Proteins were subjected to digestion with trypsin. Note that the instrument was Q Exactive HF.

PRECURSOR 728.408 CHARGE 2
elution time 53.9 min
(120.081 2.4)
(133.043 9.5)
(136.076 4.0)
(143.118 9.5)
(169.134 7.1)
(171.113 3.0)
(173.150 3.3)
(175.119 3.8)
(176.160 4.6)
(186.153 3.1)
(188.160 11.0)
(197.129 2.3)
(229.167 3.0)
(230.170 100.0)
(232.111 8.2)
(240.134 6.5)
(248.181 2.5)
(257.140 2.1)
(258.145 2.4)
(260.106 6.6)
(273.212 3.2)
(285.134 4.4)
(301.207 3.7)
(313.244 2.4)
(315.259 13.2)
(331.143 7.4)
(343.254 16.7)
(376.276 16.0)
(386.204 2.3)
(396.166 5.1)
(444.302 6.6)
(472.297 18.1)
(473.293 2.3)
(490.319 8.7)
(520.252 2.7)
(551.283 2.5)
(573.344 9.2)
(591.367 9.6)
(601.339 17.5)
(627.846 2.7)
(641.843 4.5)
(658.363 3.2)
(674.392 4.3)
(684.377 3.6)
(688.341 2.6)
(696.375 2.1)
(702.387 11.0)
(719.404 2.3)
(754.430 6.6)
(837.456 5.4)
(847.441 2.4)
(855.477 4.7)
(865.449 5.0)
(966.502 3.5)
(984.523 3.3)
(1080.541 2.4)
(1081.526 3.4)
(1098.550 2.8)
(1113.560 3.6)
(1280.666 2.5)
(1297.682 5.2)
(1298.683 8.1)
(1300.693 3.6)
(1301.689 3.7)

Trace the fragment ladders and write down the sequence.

The precursor at m/z 728.408 with charge 2+ has a neutral mass of 1454.801 Da.

Beginning at water plus a proton (19.018), read the y ions from the C-terminus:
y1 376.276: +357.258 = K(+229.16)
y2 490.319: +114.043 = N
y3 591.367: +101.048 = T
y4 754.430: +163.063 = Y
y5 855.477: +101.047 = T
y6 984.523: +129.046 = E
y7 1113.560: +129.037 = E
From the last y ion up to MH+: 342.25 = L/I with the terminal +229.16

b ladder from the N-terminus, baseline proton = 1.007:
b1 343.254: +342.247 = L/I with the terminal +229.16
b2 472.297: +129.043 = E
b3 601.339: +129.042 = E
b4 702.387: +101.048 = T
b5 865.449: +163.062 = Y
b6 966.502: +101.053 = T
b7 1080.541: +114.039 = N
Remaining mass between the last b ion and MH+ - H2O: 357.26 = K(+229.16)

Match: (+229.16)-LEETYTNK(+229.16), calculated mass 1454.802 Da. These steps cannot tell L from I.

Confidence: secure, 99%
Peaks accounted for:
- whole tag, 230.170
- b2+, 472.297
- b3+, 601.339
- b1+, 343.254
- y1+, 376.276
- a1+, 315.259
- b4+, 702.387
- y3+, 591.367
- a3+, 573.344
- y2+, 490.319
- y4+, 754.430
- a2+, 444.302
- a5+, 837.456
- b5+, 865.449
- y5+, 855.477
- a4+, 674.392
- Imm-Y, 136.076
- y7+, 1113.560
- b4-H2O+, 684.377
- b6+, 966.502
- y6+, 984.523
- b5-H2O+, 847.441
- b7+, 1080.541
- y2-NH3+, 473.293
- parent-H2O++, 719.404